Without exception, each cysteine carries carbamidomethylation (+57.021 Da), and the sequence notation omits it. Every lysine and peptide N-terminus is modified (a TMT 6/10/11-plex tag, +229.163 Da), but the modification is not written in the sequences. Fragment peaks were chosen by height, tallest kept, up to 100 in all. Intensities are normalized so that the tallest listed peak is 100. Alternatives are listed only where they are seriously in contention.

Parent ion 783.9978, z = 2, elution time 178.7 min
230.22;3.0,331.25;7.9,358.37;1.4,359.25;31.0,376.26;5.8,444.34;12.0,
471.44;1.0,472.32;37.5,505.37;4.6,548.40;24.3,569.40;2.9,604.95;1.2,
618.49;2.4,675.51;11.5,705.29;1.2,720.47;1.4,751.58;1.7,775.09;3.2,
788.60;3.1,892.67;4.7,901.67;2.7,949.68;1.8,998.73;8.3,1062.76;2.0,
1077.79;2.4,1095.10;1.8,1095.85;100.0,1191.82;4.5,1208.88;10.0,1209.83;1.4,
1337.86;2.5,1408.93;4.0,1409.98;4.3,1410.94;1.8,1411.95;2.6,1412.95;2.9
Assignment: EIPPLLGLEK (99%)
Elemental formula: C68[13C]8H129N13[15N]2O19
Monoisotopic mass: 1565.9798 Da
Error: +0.8 ppm
Matched intensity: 89%
Bond coverage: 9 of 9
Protein match: HAUS augmin-like complex subunit 4 (HAUS4, Q9H6D7)
Organism: Homo sapiens
Precursor neutral mass: 1565.981 Da
Stretches of unproven order: none
Fragment annotation: 331.25: a_1 | 358.37: y_1-H2O | 359.25: b_1 | 376.26: y_1 | 444.34: a_2 | 472.32: b_2 | 505.37: y_2 | 548.40: y_8^2 | 569.40: b_3 | 618.49: y_3 | 675.51: y_4 | 775.09: parent-H2O^2 | 788.60: y_5 | 892.67: b_6 | 901.67: y_6 | 949.68: b_7 | 998.73: y_7 | 1062.76: b_8 | 1077.79: y_8-H2O | 1095.85: y_8 | 1208.88: y_9 | 1209.83: y_9+i

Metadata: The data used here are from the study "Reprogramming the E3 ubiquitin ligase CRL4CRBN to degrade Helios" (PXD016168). organism=Homo sapiens. Conditions of this sample: run type: fraction series; strain: Jurkat; material: cells; health: T-cell acute lymphoblastic leukemia cell line; time: 4 hours; tmt channels: vehicle (DMSO) x3, ALV1 1 µM, ALV2 1 µM; fraction: 11. Protein cleavage by trypsin. Fragmentation was carried out by CID, with Orbitrap Fusion Lumos as the instrument. Low-resolution MS/MS; allow 0.5 m/z on fragment masses.